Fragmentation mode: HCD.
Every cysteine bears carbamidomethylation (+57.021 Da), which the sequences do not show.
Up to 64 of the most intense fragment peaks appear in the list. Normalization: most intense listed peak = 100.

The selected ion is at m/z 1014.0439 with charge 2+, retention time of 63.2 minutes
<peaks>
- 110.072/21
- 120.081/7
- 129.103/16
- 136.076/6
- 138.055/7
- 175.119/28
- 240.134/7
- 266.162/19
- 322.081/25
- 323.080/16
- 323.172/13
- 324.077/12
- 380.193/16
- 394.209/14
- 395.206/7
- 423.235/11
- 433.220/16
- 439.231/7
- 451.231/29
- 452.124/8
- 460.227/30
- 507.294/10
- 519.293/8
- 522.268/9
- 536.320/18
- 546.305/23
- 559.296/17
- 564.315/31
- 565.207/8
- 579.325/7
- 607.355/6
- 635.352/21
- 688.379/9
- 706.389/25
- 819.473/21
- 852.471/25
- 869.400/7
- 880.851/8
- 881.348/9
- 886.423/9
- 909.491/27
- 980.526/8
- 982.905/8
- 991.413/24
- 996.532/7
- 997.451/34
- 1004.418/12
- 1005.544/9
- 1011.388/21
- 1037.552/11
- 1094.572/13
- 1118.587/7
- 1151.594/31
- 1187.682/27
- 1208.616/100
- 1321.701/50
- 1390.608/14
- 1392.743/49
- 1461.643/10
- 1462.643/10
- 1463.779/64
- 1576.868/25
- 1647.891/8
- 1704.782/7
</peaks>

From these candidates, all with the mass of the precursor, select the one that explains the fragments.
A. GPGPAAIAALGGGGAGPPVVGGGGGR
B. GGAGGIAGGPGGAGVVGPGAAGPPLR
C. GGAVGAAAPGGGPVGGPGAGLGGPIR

Candidate A: GPGPAAIAALGGGGAGPPVVGGGGGR.

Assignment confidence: very strong
Matched peaks: [(175.119, "y1+"), (240.134, "internal PAA"), (323.172, "internal PGPA"), (380.193, "b5+"), (394.209, "internal PGPAA"), (423.235, "a6+"), (433.220, "b6-H2O+"), (451.231, "b6+"), (460.227, "y6+"), (507.294, "internal PGPAAI"), (536.320, "a7+"), (546.305, "b7-H2O+"), (559.296, "y7+"), (564.315, "b7+"), (607.355, "a8+"), (635.352, "b8+"), (688.379, "b9-H2O+"), (706.389, "b9+"), (819.473, "b10+"), (852.471, "y10+"), (909.491, "y11+"), (980.526, "y12+"), (1037.552, "y13+"), (1094.572, "y14+"), (1118.587, "b15+"), (1151.594, "y15+"), (1208.616, "y16+"), (1321.701, "y17+"), (1392.743, "y18+"), (1463.779, "y19+"), (1576.868, "y20+"), (1647.891, "y21+")]